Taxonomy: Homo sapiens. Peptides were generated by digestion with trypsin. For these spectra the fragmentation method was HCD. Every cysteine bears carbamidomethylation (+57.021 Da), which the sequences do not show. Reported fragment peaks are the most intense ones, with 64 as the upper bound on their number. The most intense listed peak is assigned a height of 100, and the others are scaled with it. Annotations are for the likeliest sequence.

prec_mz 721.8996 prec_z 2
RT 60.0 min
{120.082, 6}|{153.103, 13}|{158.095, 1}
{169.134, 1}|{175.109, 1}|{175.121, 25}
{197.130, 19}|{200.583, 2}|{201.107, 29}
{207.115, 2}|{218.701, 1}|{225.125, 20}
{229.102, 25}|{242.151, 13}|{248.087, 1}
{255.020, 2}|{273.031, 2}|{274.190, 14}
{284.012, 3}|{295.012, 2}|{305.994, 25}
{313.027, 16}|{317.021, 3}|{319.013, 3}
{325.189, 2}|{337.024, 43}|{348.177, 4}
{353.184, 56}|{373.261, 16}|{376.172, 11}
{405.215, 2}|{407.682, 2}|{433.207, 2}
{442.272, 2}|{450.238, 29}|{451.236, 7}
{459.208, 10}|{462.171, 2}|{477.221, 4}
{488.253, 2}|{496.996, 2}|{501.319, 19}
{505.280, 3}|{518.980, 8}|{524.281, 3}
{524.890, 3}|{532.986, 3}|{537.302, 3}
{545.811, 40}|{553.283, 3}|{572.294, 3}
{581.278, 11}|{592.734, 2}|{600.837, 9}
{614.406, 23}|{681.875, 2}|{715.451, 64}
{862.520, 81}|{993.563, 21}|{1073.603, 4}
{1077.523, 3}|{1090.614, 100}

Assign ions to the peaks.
[(175.121, "y1+ +R"), (274.190, "y2+ +V"), (373.261, "y3+ +V"), (501.319, "y4+ +Q"), (614.406, "y5+ +L"), (715.451, "y6+ +T"), (862.520, "y7+ +F"), (993.563, "y8+ +M"), (1090.614, "y9+ +P"), (545.811, "y9++"), (225.125, "b2+ +(pyro)-QL"), (353.184, "b3+ +Q"), (450.238, "b4+ +P"), (581.278, "b5+ +M"), (158.095, "y1-NH3+"), (537.302, "y9-NH3++"), (600.837, "y10-H2O++"), (207.115, "b2-H2O+"), (433.207, "b4-NH3+"), (197.130, "a2+"), (325.189, "a3+"), (553.283, "a5+"), (201.107, "internal PM-CO"), (229.102, "internal PM"), (242.151, "internal LQ"), (376.172, "internal PMF"), (442.272, "internal TLQV"), (477.221, "internal PMFT"), (120.082, "immonium F")]

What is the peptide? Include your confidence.
1. (pyro)-QLQPMFTLQVVR	0.99

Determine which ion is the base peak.
For m/z 1090.614, the assignment is y9+: the last 9 residues (PMFTLQVVR), charge 1+.

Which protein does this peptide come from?
Vang-like protein 1 (VANGL1, Q8TAA9), residues 245 to 256.